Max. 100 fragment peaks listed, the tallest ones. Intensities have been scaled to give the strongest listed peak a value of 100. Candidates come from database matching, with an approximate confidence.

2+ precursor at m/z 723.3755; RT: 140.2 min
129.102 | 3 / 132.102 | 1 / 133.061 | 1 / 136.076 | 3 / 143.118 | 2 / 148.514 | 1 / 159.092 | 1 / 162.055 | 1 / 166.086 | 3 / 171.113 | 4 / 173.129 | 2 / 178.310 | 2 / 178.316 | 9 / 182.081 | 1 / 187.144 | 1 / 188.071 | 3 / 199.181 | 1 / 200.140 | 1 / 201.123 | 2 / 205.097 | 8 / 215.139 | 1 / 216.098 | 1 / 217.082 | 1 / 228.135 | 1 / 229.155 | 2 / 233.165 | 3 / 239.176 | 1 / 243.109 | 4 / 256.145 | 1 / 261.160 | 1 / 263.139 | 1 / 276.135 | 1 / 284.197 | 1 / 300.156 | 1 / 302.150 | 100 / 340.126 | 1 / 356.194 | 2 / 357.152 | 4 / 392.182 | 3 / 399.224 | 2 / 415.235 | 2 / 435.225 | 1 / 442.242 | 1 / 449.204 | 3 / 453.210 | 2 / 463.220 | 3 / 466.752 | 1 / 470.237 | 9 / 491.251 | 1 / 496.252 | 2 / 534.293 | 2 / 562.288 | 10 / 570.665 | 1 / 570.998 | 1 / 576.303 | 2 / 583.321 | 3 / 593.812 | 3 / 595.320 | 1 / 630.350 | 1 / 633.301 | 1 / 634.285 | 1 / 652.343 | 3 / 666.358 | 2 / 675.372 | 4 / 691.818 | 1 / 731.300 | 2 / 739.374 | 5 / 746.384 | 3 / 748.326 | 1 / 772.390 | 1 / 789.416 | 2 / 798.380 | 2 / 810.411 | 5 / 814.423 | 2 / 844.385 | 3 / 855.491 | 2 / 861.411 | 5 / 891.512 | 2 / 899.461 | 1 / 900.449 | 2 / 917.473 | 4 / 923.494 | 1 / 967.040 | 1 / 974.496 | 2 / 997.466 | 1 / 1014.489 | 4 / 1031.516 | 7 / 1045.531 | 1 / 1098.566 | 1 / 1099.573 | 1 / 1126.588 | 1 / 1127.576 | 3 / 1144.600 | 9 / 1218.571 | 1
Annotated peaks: 205.097 y1 +W, 302.150 y2 +P, 415.235 y3 +L, 171.113 b2 +VA, 284.197 b3 +I, 399.224 b4 +D, 562.288 b5 +Y, 675.372 b6 +I, 789.416 b7 +N, 917.473 b8 +Q, 1031.516 b9 +N, 1144.600 b10 +L, 772.390 b7-NH3, 899.461 b8-H2O, 900.449 b8-NH3, 1014.489 b9-NH3, 1126.588 b10-H2O, 1127.576 b10-NH3, 143.118 a2, 534.293 a5, 200.140 int. IN-CO, 228.135 int. IN, 243.109 int. NQ, 300.156 int. AID, 356.194 int. INQ, 357.152 int. NQN, 392.182 int. IDY, 463.220 int. AIDY, 470.237 int. INQN, 136.076 imm(Y), 159.092 imm(W)
Best match: VAIDYINQNLPW
Match confidence: firm, 99%
PTMs: none; Calculated mass: 1444.7351 Da; Error: +1.0 ppm; Intensity explained: 63%; Cleavages seen: 10 of 11; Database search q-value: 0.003; Protein: Alpha-2-HS-glycoprotein (AHSG, P02765); Residues: 43-54; Taxon: Homo sapiens; Order taken from the database: V1-A2

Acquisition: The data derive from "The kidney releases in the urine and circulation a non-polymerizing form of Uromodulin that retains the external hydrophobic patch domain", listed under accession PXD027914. Derived from Homo sapiens. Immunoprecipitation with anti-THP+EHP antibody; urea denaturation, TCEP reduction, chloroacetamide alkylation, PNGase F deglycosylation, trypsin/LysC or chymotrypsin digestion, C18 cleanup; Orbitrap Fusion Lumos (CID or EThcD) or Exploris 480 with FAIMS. The digesting enzyme was chymotrypsin. MS2 fragmentation method: HCD.